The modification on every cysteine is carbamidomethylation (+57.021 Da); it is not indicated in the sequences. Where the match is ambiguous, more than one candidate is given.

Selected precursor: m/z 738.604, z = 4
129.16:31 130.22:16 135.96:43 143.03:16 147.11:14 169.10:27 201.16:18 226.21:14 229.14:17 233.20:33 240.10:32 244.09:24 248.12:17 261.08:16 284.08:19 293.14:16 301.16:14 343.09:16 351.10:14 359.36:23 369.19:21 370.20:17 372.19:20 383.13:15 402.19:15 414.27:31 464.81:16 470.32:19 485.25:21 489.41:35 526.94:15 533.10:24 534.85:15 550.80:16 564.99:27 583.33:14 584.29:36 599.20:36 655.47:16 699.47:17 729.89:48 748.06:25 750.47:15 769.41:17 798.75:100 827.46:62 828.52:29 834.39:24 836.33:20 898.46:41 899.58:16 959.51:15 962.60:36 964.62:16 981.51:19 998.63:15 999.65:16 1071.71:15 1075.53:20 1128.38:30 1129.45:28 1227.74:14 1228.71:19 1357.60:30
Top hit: TPYHYSSYELDPAAETEVAPQTEKPK (high)
Modifications: none; Calculated mass: 2950.3872 Da; Share of listed intensity explained: 33%; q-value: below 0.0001; Measured neutral mass: 2950.387 Da; Order taken from the database: T1-S7, Y8-E9, L10-E15, T16-V18, P20-E23
Annotated peaks: 147.11 [y1], 244.09 [y2], 372.19 [y3], 827.46 [y7], 414.27 [y7(2+)], 898.46 [y8], 1227.74 [y11], 836.33 [b7], 1128.38 [b9], 129.16 [y1-H2O], 564.99 [b9(2+) or y16-H2O(3+)], 798.75 [y15(2+) or b14(2+)], 135.96 [imm(Y)], 828.52 [y7+i], 899.58 [y8+i]

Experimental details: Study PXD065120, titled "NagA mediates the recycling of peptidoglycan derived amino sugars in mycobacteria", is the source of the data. Sample: Mycolicibacterium smegmatis. The sample: material: whole cells; medium: Middlebrook 7H9; time: mid-exponential phase (OD600 0.8); genotype: nagA deletion mutant. Protein digestion was performed with trypsin. Acquired on Orbitrap Fusion. Fragment masses are of low resolution, good to about 0.5 m/z.